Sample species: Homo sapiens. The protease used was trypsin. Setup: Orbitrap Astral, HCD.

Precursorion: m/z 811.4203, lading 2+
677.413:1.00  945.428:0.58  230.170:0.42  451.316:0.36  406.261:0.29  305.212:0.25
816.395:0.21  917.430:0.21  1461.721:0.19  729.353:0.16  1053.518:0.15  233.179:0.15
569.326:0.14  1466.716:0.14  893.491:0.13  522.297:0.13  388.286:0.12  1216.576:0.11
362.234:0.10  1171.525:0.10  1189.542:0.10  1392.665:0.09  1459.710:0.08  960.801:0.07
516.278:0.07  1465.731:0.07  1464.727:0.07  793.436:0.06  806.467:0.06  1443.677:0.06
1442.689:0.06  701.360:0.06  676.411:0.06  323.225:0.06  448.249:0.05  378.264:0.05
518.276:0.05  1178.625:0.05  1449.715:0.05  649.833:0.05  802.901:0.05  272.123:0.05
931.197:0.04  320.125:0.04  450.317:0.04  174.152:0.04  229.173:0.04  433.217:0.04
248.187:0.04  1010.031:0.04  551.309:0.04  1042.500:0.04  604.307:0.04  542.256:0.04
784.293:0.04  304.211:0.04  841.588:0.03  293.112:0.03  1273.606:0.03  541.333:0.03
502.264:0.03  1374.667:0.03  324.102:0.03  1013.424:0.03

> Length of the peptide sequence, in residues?
Peptide length = 8 residues.

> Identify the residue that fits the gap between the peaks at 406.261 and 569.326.
Difference 163.065, in line with tyrosine (Y) (residue mass 163.063).

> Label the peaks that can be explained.
451.32 y1 +K(tmtpro), 677.41 y3 +PE, 806.47 y4 +E, 893.49 y5 +S, 1053.52 y6 +C(cam), 1216.58 y7 +Y, 406.26 b1 +(tmtpro)-T, 569.33 b2 +Y, 729.35 b3 +C(cam), 816.40 b4 +S, 945.43 b5 +E, 1171.53 b7 +PE, 551.31 b2-H2O, 378.26 a1, 541.33 a2, 701.36 a3, 917.43 a5, 802.90 precursor-NH3++, 324.10 internal-YC(cam), 305.21 intact tag

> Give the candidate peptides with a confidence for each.
(tmtpro)-TYC(cam)SEPEK(tmtpro)
Assignment confidence: 0.99

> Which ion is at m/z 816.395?
The identity of the m/z 816.395 peak is b4: the first 4 residues (TYCS), charge 1+.

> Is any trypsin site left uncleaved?
None were missed.

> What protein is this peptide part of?
Ceruloplasmin (CP, P00450), residues 238 to 245.